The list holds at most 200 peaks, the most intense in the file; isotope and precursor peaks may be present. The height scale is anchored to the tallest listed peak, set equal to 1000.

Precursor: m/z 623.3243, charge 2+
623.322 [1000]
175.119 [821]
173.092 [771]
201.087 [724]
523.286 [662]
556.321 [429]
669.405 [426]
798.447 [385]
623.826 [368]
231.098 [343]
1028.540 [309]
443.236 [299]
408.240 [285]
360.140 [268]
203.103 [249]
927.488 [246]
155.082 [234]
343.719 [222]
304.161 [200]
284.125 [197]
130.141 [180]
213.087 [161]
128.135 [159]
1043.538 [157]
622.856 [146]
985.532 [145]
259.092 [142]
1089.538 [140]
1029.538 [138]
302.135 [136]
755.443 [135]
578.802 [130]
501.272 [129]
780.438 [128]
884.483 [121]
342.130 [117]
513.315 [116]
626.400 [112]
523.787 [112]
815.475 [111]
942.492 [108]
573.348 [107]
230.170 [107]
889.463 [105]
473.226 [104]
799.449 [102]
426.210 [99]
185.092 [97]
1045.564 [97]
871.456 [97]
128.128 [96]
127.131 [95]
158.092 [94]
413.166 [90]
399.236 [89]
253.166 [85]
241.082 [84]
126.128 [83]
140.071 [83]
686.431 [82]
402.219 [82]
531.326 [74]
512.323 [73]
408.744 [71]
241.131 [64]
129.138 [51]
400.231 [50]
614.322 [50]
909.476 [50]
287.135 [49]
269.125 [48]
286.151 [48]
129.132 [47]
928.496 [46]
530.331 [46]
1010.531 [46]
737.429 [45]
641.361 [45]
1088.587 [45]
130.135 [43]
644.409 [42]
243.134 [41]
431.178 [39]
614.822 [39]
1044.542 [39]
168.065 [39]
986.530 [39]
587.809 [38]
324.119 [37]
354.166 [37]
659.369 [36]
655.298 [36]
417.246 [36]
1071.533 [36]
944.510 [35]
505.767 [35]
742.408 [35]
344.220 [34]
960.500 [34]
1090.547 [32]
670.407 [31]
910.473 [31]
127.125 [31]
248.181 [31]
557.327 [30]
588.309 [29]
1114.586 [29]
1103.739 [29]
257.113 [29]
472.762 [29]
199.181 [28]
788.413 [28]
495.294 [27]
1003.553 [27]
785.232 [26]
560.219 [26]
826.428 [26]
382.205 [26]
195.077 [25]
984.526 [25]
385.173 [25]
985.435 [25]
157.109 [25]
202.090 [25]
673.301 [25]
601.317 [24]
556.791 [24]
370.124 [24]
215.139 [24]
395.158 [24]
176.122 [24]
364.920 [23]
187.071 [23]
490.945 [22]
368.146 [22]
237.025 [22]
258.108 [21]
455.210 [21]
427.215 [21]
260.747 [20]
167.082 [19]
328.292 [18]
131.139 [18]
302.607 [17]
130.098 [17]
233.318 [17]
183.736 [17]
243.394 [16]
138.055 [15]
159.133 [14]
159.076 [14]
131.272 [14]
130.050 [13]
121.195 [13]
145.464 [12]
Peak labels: 126.13 [reporter], 127.13 [reporter], 127.13 [reporter], 128.13 [reporter], 128.14 [reporter], 129.13 [reporter], 129.14 [reporter], 130.14 [reporter], 130.14 [reporter], 131.14 [reporter], 157.11 [y1-H2O], 158.09 [y1-NH3], 173.09 [a2], 175.12 [y1], 176.12 [y1 13C], 201.09 [b2], 202.09 [b2 13C], 203.10 [internal ET-CO], 213.09 [internal ET-H2O], 215.14 [internal EL-CO], 231.10 [internal ET], 241.08 [internal EE-H2O], 243.13 [internal EL], 259.09 [internal EE], 284.13 [b3-H2O], 286.15 [y2-H2O], 287.14 [y2-NH3], 302.14 [b3], 304.16 [y2], 342.13 [internal ETE-H2O], 343.72 [y5²⁺], 344.22 [y5²⁺ 13C], 360.14 [internal ETE], 399.24 [y6-H2O²⁺], 408.24 [y6²⁺], 408.74 [y6²⁺ 13C], 413.17 [b4-H2O], 431.18 [b4], 443.24 [y3-NH3], 472.76 [y7²⁺], 473.23 [internal TEEL], 512.32 [internal ELIR], 523.29 [y8²⁺], 523.79 [y8²⁺ 13C], 556.32 [y4-NH3], 557.33 [y4-NH3 13C], 560.22 [b5], 573.35 [y4], 578.80 [y9-H2O²⁺], 587.81 [y9²⁺], 588.31 [y9²⁺ 13C], 614.32 [p-H2O²⁺], 614.82 [p-H2O²⁺ 13C], 623.32 [p²⁺], 623.83 [p²⁺ 13C], 655.30 [b6-H2O], 669.41 [y5-NH3], 670.41 [y5-NH3 13C], 673.30 [b6], 686.43 [y5], 798.45 [y6-NH3], 799.45 [y6-NH3 13C], 815.48 [y6], 927.49 [y7-NH3], 928.50 [y7-NH3 13C], 942.49 [b8], 944.51 [y7], 1028.54 [y8-NH3], 1029.54 [y8-NH3 13C], 1043.54 [a9], 1044.54 [a9 13C], 1045.56 [y8], 1071.53 [b9]
ID: AETEELIRER
Match confidence: secure, 99%
Modifications: none | Precursor error: -1.6 ppm | Share of listed intensity explained: 75% | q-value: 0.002 | From protein: Protein PML (PML, P29590) | Protein's organism: Homo sapiens | Observed mass: 1244.634 Da | Residues whose order the peaks leave open: I7-R8

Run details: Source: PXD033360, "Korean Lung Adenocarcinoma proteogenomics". The sample analysed here came from Homo sapiens. The sample: material: lung tissue; clinical group: never-smoker lung adenocarcinoma without EGFR or ALK alteration; extract: tryptic peptides, high-pH reversed-phase fraction, global proteome; fraction: 7. The digesting enzyme was trypsin. Acquisition: HCD on Q Exactive.